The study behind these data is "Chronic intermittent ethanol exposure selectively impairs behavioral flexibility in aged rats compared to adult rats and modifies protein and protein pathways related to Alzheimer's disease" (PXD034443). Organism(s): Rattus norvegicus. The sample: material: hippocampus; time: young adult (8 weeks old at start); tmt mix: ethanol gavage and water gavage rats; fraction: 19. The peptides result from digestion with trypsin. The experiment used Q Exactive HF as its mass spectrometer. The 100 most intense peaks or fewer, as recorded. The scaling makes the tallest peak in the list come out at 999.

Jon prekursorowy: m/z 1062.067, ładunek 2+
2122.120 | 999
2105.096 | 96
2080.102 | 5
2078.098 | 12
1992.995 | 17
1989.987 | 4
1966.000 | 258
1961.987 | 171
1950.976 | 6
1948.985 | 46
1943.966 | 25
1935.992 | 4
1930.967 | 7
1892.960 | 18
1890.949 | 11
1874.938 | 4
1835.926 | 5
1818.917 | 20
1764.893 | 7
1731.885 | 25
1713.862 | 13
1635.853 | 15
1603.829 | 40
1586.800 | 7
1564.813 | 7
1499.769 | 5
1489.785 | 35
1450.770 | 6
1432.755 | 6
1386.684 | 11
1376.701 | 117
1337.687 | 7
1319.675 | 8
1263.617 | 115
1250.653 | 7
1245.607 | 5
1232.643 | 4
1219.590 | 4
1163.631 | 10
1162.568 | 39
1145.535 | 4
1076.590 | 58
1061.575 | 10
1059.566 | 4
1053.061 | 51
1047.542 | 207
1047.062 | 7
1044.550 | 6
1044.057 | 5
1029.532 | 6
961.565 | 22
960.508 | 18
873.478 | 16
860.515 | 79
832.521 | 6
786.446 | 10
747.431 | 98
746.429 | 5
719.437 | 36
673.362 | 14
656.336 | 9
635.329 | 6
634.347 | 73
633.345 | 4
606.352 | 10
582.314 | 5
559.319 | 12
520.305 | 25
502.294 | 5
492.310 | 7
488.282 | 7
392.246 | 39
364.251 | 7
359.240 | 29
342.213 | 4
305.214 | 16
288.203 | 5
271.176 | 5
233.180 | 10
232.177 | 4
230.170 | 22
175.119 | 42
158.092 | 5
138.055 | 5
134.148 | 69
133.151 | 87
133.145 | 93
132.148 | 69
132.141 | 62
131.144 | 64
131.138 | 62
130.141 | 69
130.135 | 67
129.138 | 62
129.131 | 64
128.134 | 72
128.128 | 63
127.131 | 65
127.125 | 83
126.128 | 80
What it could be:
1) (tmtpro)-SQNIITDSSSLNAEAIR	high, 99%
Mods: a TMTpro tag on the N-terminus
Chemical formula: C82[13C]7H152N24[15N]2O33
Intensity explained: 59%
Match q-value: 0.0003
From protein: Spectrin beta chain (Sptbn1, A6JQC5)
Protein's organism: Rattus norvegicus
Observed mass: 2122.119 Da
Fragment ions:
126.128 → tag reporter
127.125 → tag reporter
127.131 → tag reporter
128.128 → tag reporter
128.134 → tag reporter
129.131 → tag reporter
129.138 → tag reporter
130.135 → tag reporter
130.141 → tag reporter
131.138 → tag reporter
131.144 → tag reporter
132.141 → tag reporter
132.148 → tag reporter
133.145 → tag reporter
133.151 → tag reporter
134.148 → tag reporter
158.092 → y1-NH3
175.119 → y1
271.176 → y2-NH3
288.203 → y2
305.214 → tag ion
342.213 → y3-NH3
359.240 → y3
364.251 → a1
392.246 → b1
488.282 → y4
492.310 → a2
502.294 → b2-H2O
520.305 → b2
559.319 → y5
606.352 → a3
634.347 → b3
656.336 → y6-NH3
673.362 → y6
719.437 → a4
747.431 → b4
786.446 → y7
832.521 → a5
860.515 → b5
873.478 → y8
960.508 → y9
961.565 → b6
1029.532 → y10-H2O
1047.542 → y10
1053.061 → parent-H2O++
1059.566 → b7-NH3
1076.590 → b7
1145.535 → y11-NH3
1162.568 → y11
1163.631 → b8
1232.643 → b9-H2O
1245.607 → y12-H2O
1250.653 → b9
1263.617 → y12
1319.675 → b10-H2O
1337.687 → b10
1376.701 → y13
1432.755 → b11-H2O
1450.770 → b11
1489.785 → y14
1564.813 → b12
1586.800 → y15-NH3
1603.829 → y15
1635.853 → b13
1713.862 → y16-H2O
1731.885 → y16
1764.893 → b14
1818.917 → b15-NH3
1835.926 → b15